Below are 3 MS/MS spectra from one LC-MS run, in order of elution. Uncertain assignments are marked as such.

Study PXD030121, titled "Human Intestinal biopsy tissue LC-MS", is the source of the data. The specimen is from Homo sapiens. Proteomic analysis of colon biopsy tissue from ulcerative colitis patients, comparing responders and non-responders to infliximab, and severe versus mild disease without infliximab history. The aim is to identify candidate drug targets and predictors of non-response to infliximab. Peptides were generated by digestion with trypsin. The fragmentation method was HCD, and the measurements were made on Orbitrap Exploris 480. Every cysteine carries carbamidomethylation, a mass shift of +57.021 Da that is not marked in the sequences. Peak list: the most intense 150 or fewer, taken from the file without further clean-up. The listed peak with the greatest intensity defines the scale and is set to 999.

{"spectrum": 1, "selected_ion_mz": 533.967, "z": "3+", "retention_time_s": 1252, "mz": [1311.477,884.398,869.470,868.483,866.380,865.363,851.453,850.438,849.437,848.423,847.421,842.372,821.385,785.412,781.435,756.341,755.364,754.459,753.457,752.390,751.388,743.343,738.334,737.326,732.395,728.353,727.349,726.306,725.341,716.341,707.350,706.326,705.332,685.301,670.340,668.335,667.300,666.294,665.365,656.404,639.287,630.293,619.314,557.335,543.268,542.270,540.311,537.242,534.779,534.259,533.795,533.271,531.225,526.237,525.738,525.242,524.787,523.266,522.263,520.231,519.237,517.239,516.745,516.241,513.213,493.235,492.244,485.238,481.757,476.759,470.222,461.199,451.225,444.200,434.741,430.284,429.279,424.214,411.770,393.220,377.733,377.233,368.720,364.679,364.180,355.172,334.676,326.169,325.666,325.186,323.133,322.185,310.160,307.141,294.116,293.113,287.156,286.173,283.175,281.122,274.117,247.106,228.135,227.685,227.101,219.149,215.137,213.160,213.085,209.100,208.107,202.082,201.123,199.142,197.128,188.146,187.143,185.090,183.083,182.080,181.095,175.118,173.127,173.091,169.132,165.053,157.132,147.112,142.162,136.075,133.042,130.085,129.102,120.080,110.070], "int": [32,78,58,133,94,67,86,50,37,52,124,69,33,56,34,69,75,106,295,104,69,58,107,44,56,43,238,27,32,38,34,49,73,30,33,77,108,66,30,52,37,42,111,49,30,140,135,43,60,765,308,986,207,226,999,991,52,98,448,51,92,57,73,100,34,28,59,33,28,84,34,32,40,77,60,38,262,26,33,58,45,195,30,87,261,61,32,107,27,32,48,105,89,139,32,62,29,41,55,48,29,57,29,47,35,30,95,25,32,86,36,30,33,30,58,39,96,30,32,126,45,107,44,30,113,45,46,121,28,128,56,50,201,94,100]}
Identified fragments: y1 +K at 147.11, y4 +PGK at 429.28, y5 +Q at 557.34, y6 +V at 656.40, y7 +P at 753.46, y7^2 at 377.23, y8 +D at 868.48, y8^2 at 434.74, b2 +AH at 209.10, b3 +L at 322.19, b4 +A at 393.22, b5 +E at 522.26, b6 +P at 619.31, b6^2 at 310.16, b7 +L at 732.40, b8 +D at 847.42, b8^2 at 424.21, y1-18 at 129.10, y1-17 at 130.09, y5-17 at 540.31, y7-17^2 at 368.72, y8-17 at 851.45, PGK internal at 283.18, PVQ internal at 325.19, PLD internal at 326.17, HLAE internal at 451.23, imm. H at 110.07, y7^2+i at 377.73, y4+i at 430.28, b5+i at 523.27, y7+i at 754.46, b8+i at 848.42
Proposed sequence: AHLAEPLDPVQPGKK
Match probability: 0.99
Modified residues: none
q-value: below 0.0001
Protein match: Cytoplasmic aconitate hydratase (ACO1, P21399)
Neutral mass: 1598.879 Da
Peptide ends: one end was not made by the enzyme

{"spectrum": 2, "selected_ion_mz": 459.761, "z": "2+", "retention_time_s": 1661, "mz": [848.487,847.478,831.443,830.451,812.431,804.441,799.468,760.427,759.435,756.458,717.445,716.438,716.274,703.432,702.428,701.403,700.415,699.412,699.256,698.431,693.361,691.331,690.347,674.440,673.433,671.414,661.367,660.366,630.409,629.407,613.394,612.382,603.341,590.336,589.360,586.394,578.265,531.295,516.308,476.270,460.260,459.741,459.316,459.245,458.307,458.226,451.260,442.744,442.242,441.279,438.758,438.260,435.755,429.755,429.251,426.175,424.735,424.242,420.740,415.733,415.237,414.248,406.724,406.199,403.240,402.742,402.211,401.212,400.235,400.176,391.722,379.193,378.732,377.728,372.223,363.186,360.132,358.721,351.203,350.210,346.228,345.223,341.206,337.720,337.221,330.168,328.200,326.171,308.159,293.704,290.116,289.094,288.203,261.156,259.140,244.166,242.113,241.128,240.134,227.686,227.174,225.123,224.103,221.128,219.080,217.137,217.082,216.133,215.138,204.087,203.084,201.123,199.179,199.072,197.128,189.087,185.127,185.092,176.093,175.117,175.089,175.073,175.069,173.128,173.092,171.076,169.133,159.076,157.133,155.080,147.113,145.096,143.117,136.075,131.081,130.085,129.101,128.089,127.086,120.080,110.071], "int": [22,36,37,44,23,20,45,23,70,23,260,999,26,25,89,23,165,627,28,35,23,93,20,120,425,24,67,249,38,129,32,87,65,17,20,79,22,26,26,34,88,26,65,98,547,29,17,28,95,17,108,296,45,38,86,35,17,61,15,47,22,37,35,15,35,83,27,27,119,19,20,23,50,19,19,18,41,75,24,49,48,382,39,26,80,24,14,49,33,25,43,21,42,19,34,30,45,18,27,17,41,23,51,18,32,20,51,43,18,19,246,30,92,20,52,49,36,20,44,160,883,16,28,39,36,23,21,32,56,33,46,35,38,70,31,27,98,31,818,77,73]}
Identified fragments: y1 +R at 175.12, y2 +L at 288.20, y3 +G at 345.22, y5 +K[Carbamyl]L at 629.41, y6 +S at 716.44, y6^2 at 358.72, y7 +M at 847.48, y7^2 at 424.24, b2 +AM at 203.08, b3 +S at 290.12, y3-17 at 328.20, y4-17 at 441.28, y5-17 at 612.38, y6-18 at 698.43, y6-17 at 699.41, y6-17^2 at 350.21, y7-17 at 830.45, y7-18^2 at 415.24, y7-17^2 at 415.73, a2 at 175.09, MS internal at 219.08, SK[Carbamyl]-18 internal at 241.13, SK[Carbamyl] internal at 259.14, SK[Carbamyl]L internal at 372.22, a2+i at 176.09, b2+i at 204.09, y3+i at 346.23, y5+i at 630.41, y6-17+i at 700.42, y6+i at 717.45, y7+i at 848.49
Proposed sequence: AMSK[Carbamyl]LGLR
Match probability: 0.85
Next best: none of these [0.15]
Modified residues: carbamylation on K4
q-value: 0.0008
Neutral mass: 917.507 Da

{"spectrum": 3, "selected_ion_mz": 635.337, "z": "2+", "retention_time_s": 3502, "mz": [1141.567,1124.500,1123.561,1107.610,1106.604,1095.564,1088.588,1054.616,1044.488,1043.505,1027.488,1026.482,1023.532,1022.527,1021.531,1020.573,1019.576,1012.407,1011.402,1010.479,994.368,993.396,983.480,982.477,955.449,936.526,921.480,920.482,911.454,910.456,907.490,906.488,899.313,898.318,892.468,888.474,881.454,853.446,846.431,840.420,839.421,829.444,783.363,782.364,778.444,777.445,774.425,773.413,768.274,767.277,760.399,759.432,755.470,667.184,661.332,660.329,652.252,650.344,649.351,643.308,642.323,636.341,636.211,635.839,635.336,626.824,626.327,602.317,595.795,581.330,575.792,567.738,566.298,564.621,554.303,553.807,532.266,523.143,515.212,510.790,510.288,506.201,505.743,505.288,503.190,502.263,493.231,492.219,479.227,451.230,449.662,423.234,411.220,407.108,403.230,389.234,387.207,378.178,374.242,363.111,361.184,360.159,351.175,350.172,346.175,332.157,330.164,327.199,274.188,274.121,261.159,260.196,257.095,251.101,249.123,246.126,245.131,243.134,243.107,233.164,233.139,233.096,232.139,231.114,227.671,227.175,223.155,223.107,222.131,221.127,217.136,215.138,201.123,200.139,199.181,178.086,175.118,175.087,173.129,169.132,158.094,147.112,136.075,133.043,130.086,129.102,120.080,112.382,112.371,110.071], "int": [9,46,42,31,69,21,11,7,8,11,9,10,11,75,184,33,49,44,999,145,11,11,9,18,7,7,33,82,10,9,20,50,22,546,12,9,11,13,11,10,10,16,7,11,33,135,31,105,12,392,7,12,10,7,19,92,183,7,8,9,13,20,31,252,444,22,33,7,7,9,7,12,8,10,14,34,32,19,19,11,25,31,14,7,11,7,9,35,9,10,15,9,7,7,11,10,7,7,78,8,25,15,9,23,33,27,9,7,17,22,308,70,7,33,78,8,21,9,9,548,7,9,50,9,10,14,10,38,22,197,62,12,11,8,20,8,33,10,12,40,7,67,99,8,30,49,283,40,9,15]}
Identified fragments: none made
Proposed sequence: unidentified
Neutral mass: 1268.659 Da